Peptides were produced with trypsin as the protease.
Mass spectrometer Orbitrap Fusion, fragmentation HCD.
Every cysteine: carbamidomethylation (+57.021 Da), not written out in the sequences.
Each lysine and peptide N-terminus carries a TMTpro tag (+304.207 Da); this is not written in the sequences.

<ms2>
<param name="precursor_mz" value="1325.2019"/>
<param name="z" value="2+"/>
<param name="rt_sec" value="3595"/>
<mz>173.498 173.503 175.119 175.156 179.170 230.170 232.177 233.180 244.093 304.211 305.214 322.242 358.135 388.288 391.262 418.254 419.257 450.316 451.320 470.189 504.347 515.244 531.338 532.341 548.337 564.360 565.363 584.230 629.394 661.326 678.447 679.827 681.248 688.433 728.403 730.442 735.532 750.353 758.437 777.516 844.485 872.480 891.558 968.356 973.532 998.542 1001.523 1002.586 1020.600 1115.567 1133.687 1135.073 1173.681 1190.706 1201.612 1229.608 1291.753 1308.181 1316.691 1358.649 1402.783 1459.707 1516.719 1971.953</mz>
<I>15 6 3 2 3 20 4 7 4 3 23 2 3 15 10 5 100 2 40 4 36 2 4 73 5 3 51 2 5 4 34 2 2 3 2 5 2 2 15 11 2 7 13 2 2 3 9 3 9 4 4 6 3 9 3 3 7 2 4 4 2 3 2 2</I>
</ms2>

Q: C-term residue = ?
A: Lysine (K).

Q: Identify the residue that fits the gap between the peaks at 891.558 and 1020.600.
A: Subtraction gives 129.042, which matches the residue mass of glutamate (E) (129.043).

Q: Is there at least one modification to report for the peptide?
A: No.

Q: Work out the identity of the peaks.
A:
b1: 419.257
b2: 532.341
y2: 565.363
y1: 451.320
a2: 504.347
y3: 678.447
whole tag: 305.214
b4: 758.437
y5: 891.558
y4: 777.516
a1: 391.262
y8: 1190.706
b6: 1001.523
y6: 1020.600
y9: 1291.753
b5: 872.480
a4: 730.442
b3: 629.394
y2-NH3: 548.337
y7: 1133.687
parent-NH3(2+): 1316.691
EN internal: 244.093
b7: 1115.567
b9: 1358.649
PENE internal: 470.189
b8: 1229.608
b10: 1459.707
a8: 1201.612
y8-NH3: 1173.681
y6-H2O: 1002.586
NEN internal: 358.135
b11: 1516.719
PENEN internal: 584.230
b15: 1971.953
a6: 973.532
y10-H2O: 1402.783
a5: 844.485

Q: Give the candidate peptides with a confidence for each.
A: NLPENENNETGLENVINK (confidence 99%)